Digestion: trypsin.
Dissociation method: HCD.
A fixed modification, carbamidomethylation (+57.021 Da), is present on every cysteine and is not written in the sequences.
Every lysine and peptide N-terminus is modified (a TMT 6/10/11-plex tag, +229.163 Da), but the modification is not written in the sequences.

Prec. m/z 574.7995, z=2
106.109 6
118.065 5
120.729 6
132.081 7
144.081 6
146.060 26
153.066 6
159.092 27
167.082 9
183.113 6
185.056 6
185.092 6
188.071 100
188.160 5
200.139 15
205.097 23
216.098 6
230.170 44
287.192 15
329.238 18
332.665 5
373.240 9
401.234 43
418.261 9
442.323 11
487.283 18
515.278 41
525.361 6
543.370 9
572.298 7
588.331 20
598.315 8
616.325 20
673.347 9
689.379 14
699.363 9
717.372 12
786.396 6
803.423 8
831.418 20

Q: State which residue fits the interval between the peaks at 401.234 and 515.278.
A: Delta = 114.044; match: asparagine (N) (residue mass 114.043).

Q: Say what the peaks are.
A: 230.170 = whole tag; 401.234 = b2+; 515.278 = b3+; 159.092 = immonium W; 205.097 = y1+; 616.325 = b4+; 831.418 = b6+; 588.331 = a4+; 487.283 = a3+; 287.192 = b1+; 689.379 = a5+; 717.372 = b5+; 699.363 = b5-H2O+; 373.240 = a2+; 598.315 = b4-H2O+; 803.423 = a6+

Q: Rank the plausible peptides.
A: GNNTTNLW
Assignment confidence: almost certain, 99%

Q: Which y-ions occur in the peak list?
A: y1.

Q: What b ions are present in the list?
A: b1, b2, b3, b4, b5 and b6.